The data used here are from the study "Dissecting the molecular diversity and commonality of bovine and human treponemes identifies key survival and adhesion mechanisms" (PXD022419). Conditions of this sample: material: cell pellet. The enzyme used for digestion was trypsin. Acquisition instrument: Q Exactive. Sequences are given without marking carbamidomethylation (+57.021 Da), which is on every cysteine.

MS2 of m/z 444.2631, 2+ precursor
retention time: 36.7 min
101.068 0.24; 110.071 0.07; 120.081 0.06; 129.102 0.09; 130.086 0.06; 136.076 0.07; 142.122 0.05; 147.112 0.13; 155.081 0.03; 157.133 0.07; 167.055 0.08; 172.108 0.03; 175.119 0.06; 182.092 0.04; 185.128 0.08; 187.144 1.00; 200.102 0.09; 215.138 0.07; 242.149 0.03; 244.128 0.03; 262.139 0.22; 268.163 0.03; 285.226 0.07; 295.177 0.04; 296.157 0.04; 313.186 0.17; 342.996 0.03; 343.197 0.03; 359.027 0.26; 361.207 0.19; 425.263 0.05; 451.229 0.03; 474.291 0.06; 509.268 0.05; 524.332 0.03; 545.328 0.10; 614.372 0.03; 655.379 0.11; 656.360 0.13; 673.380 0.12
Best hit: TLQAIVDK
Conf.: 99%
Calculated monoisotopic mass: 886.5124 Da | Share of listed intensity explained: 68% | Residues whose order the peaks leave open: T1-L2
What each peak is: 129.102 is y1-H2O, 130.086 is y1-NH3, 147.112 is y1, 157.133 is AI-CO internal, 172.108 is QA-CO internal, 185.128 is AI internal, 187.144 is a2, 200.102 is QA internal, 215.138 is b2, 242.149 is LQ internal, 244.128 is y2-H2O, 262.139 is y2, 313.186 is LQA internal, 343.197 is b3, 361.207 is y3, 474.291 is y4, 545.328 is y5, 655.379 is y6-H2O, 656.360 is y6-NH3, 673.380 is y6